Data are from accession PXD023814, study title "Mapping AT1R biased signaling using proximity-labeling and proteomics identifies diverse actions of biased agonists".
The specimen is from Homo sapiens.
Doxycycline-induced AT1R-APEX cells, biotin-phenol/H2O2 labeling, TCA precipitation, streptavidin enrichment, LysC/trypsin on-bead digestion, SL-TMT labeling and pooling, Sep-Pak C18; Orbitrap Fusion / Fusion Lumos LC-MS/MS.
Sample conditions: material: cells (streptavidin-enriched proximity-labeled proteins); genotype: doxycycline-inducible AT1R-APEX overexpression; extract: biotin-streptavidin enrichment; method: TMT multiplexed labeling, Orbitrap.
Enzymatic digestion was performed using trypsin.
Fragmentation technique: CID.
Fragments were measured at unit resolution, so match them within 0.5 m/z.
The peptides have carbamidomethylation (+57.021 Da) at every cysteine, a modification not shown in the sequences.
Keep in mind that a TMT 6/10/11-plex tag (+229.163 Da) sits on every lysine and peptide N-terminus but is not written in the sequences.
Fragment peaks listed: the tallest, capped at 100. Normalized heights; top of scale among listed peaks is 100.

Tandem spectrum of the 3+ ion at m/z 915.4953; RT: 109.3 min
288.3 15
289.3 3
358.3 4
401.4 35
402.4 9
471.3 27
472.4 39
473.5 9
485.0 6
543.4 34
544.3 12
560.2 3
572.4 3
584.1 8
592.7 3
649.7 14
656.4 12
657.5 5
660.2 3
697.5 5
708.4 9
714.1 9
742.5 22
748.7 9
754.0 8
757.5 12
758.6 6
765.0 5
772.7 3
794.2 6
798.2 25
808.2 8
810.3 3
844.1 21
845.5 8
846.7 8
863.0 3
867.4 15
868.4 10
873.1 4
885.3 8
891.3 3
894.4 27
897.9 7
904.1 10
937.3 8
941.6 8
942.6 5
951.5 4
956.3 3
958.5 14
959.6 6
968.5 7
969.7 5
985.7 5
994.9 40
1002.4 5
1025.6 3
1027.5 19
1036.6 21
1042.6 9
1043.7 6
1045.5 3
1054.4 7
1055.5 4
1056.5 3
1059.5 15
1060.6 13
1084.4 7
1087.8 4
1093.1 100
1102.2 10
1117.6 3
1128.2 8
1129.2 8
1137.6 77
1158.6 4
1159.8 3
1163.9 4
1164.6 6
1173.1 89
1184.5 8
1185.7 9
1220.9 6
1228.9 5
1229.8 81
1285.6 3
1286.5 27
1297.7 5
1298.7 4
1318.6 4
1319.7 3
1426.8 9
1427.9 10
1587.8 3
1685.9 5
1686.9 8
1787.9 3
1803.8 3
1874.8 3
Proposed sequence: GALPEGITSELECVTNSTLAAIIR (0.99)
Precursor error: +0.4 ppm; Intensity explained: 45%; Bond coverage: 19 of 23; Protein: Actin-binding protein WASF3 (WASF3, Q9UPY6); Residues: 16-39; Measured neutral mass: 2743.464 Da; Residues the ladder does not order: P4-E5, G6-I7, N16-S17, I23-R24
Ion assignments: 288.3 is y_2; 401.4 is y_3; 472.4 is y_4; 543.4 is y_5; 656.4 is y_6; 757.5 is y_7; 958.5 is y_9; 1059.5 is y_10; 1158.6 is y_11; 1318.6 is y_12; 660.2 is y_12++; 845.5 is y_15++; 1229.8 is y_23++; 358.3 is b_2; 471.3 is b_3; 697.5 is b_5; 867.4 is b_7; 968.5 is b_8; 1184.5 is b_10; 1297.7 is b_11; 1426.8 is b_12; 714.1 is b_12++; 794.2 is b_13++; 1685.9 is b_14; 894.4 is b_15++; 994.9 is b_17++; 941.6 is y_9-NH3; 1042.6 is y_10-NH3; 1128.2 is b_20-H2O++; 402.4 is y_3 13C; 473.5 is y_4 13C; 544.3 is y_5 13C; 657.5 is y_6 13C; 758.6 is y_7 13C; 868.4 is b_7 13C; 942.6 is y_9-NH3 13C; 959.6 is y_9 13C; 1043.7 is y_10-NH3 13C; 1060.6 is y_10 13C; 1159.8 is y_11 13C; 1298.7 is b_11 13C; 1319.7 is y_12 13C